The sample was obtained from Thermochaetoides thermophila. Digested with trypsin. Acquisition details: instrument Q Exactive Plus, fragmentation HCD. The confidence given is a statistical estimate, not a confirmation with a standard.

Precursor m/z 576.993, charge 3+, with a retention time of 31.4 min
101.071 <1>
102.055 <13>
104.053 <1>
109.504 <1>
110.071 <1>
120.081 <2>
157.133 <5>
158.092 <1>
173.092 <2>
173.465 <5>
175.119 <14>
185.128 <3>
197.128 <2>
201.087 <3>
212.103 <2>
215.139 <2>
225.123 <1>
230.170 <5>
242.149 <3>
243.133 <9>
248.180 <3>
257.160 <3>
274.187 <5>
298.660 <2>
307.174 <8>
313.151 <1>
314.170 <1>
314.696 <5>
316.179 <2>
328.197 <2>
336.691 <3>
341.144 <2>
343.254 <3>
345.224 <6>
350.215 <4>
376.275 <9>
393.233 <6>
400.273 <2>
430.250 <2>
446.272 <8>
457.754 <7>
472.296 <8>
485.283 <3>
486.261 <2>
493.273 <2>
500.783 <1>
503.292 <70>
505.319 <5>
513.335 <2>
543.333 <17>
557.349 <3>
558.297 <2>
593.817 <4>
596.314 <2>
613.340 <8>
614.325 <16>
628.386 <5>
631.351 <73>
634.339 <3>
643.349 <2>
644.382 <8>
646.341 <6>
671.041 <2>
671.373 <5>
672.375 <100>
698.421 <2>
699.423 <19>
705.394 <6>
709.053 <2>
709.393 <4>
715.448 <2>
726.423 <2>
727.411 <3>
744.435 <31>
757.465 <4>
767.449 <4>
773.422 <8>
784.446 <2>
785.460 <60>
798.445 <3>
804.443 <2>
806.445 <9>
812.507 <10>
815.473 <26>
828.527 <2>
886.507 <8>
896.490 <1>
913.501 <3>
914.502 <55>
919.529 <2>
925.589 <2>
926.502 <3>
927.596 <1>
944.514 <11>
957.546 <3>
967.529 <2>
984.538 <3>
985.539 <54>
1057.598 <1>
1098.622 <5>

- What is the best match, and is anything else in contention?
  [TMT6plex]-LEAELEALQGTAVR
Confidence in the match: near certain, 99%

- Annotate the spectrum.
  y1 (175.119), y2 (274.187), y3 (345.224), y4 (446.272), y5 (503.292), y6 (631.351), y6++ (316.179), y7 (744.435), y8 (815.473), y9 (944.514), y10 (1057.598), b1 (343.254), b2 (472.296), b3 (543.333), b4 (672.375), b5 (785.460), b6 (914.502), b7 (985.539), b8 (1098.622), y1-NH3 (158.092), y2-NH3 (257.160), y3-NH3 (328.197), y5-H2O (485.283), y5-NH3 (486.261), y6-H2O (613.340), y6-NH3 (614.325), y6-H2O++ (307.174), y7-H2O (726.423), y7-NH3 (727.411), y8-NH3 (798.445), y9-H2O (926.502), b5-H2O (767.449), b6-H2O (896.490), b7-H2O (967.529), a4 (644.382), a5 (757.465), a6 (886.507), a7 (957.546), int AL-CO (157.133), int TA (173.092), int AL (185.128), int EA (201.087), int EL-CO (215.139), int EL-H2O (225.123), int LQ (242.149), int EL (243.133), int AEL (314.170), Q immonium (101.071), E immonium (102.055), tag ion (230.170)

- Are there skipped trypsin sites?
  Missed sites: 0.